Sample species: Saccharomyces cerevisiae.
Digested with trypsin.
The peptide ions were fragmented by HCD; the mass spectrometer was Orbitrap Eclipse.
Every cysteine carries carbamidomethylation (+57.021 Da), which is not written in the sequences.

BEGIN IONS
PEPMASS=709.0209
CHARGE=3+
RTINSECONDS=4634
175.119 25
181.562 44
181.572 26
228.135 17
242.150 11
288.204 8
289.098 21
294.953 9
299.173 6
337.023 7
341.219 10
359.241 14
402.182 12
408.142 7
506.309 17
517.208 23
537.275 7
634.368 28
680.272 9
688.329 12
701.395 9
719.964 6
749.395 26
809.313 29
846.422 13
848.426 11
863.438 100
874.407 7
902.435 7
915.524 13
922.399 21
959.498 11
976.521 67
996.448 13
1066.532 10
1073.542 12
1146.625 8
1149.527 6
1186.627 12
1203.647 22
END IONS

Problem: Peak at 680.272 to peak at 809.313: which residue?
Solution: The separation is 129.041, consistent with glutamate (E) at residue mass 129.043.

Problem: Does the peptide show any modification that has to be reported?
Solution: Yes. Mods: acetylation on K9.

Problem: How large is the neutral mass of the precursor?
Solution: 2124.041 Da [(m/z − 1.00728) × 3].

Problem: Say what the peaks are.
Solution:
  175.119 y1
  288.204 y2
  359.241 y3
  506.309 y4
  634.368 y5
  749.395 y6
  863.438 y7
  976.521 y8
  1146.625 y9
  1203.647 y10
  289.098 b2
  402.182 b3
  517.208 b4
  680.272 b5
  809.313 b6
  922.399 b7
  1149.527 b9
  959.498 y8-NH3
  1186.627 y10-NH3
  228.135 int(GK(ac))
  242.150 int(QL)
  341.219 int(IGK(ac))
  408.142 int(DYE)

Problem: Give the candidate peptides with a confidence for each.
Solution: CQLDYEIGK(ac)LNDQFALR
Assignment confidence: very strong, 99%
Could also be: none found